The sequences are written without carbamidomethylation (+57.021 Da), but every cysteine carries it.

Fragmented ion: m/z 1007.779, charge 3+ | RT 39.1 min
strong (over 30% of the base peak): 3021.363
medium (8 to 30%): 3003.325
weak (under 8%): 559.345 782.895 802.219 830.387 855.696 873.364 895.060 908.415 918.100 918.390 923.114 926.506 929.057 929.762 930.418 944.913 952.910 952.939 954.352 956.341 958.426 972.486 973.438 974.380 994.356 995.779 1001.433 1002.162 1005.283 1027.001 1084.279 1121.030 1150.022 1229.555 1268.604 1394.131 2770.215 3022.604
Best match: TLDYACGAGADCGPIHQTGPCFNPNTVK
Reliability: weak
Close rivals: -
Observed mass: 3020.315 Da
Identified fragments:
- b18++, 944.913
- y21++, 1121.030
- y23++, 1229.555

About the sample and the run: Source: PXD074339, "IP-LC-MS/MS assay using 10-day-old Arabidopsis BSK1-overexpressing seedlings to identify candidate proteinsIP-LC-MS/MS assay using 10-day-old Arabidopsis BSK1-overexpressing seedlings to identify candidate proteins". Sample from Arabidopsis thaliana. Sample details: material: seedlings; time: 10 days; extract: anti-GFP immunoprecipitation. Proteins were subjected to digestion with trypsin. Spectra were recorded on timsTOF Pro using CID fragmentation.